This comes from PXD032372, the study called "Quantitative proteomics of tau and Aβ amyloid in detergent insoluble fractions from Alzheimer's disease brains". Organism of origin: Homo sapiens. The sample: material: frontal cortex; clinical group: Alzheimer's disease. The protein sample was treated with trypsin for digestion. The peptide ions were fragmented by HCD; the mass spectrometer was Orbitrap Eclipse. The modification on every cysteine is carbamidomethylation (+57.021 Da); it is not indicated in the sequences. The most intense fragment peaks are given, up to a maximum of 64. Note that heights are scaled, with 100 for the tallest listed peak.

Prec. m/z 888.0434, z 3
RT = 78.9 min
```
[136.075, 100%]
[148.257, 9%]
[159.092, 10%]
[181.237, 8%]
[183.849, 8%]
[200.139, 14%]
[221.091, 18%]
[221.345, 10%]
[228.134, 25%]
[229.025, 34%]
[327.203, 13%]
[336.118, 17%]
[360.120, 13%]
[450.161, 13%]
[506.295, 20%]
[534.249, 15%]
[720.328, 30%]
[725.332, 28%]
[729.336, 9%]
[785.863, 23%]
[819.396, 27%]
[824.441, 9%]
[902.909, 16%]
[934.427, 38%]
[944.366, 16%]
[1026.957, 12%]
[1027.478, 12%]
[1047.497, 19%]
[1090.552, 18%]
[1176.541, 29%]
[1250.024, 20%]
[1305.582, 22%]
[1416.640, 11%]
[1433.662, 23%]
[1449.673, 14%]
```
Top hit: YGDNCTFAYHQEEIDVWTEER (almost certain, 99%)
Mass error: +0.2 ppm; Share of listed intensity explained: 63%; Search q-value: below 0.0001; Source protein: Zinc finger CCCH domain-containing protein 7B (ZC3H7B, Q9UGR2); Observed mass: 2661.108 Da
Labelled peaks:
  136.075 imm. Y
  159.092 imm. W
  221.091 b2
  336.118 b3
  450.161 b4
  534.249 y4
  720.328 y5
  785.863 y12++
  819.396 y6
  902.909 y14++
  934.427 y7
  1026.957 y16++
  1047.497 y8
  1176.541 y9
  1250.024 y20++
  1305.582 y10
  1416.640 y11-NH3
  1433.662 y11